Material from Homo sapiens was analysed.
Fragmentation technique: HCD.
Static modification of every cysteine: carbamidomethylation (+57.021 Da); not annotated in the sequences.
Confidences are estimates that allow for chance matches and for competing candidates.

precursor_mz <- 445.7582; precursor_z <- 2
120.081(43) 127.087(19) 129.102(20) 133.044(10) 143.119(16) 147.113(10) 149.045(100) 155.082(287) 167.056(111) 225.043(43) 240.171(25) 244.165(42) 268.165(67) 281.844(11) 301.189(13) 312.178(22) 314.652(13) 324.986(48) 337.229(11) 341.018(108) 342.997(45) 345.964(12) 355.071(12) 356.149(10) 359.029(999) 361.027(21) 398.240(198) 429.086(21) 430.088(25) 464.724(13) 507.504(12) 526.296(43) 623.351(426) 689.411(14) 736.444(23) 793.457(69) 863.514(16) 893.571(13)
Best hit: PGLPGAPGPK
Conf.: 99%
PTMs: none
Theoretical neutral mass: 889.5022 Da
Mass error: -0.3 ppm
Share of listed intensity explained: 41%
Bonds covered: 8 of 9
Precursor neutral mass: 889.502 Da
Annotated peaks: 623.351 (y7), 155.082 (b2), 398.240 (y4), 793.457 (y9), 268.165 (b3), 526.296 (y6), 244.165 (y2), 240.171 (a3), 312.178 (y7++), 129.102 (y1-H2O), 127.087 (a2), 301.189 (y3), 147.113 (y1)